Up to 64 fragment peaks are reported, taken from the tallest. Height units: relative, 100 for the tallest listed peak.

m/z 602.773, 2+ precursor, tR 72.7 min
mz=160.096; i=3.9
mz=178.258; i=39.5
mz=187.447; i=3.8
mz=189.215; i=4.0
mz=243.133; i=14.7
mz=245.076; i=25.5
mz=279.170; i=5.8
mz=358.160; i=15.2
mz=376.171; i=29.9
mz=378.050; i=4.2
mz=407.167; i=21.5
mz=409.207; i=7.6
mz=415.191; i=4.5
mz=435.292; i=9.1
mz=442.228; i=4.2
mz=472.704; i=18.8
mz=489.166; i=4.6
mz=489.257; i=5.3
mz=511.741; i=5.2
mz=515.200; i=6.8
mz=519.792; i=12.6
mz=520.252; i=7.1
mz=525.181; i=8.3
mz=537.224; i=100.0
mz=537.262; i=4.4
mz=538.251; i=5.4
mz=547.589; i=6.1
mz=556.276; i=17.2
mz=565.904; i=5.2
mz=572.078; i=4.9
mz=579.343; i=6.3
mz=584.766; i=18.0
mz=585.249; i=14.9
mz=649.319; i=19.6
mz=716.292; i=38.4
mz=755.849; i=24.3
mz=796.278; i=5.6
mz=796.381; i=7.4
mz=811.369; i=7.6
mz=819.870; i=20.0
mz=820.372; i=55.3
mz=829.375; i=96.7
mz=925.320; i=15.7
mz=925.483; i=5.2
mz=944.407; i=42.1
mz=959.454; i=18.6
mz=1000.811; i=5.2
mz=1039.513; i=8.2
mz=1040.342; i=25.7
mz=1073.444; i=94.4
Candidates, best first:
1. M[+15.9949]PDEINIDEL - 95%
Modified residues: oxidation on M1
Calculated monoisotopic mass: 1203.5329 Da
Explained intensity: 38%
Bonds covered: 5 of 9
Source protein: Protein phosphatase 1 regulatory subunit 14A (PPP1R14A, Q96A00)
Organism: Homo sapiens
Precursor neutral mass: 1203.531 Da
Stretches of unproven order: M1-E4, I5-N6
What each peak is:
m/z 376.171: y3
m/z 489.257: y4
m/z 489.166: b4
m/z 716.292: b6
m/z 829.375: b7
m/z 944.407: b8
m/z 1073.444: b9
m/z 243.133: y2-18
m/z 358.160: y3-18
m/z 538.251: b5-64
m/z 811.369: b7-18

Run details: Sample species: Homo sapiens. These are peptides measured without any protease digest. The instrument was Orbitrap Fusion Lumos, and the fragmentation method was CID.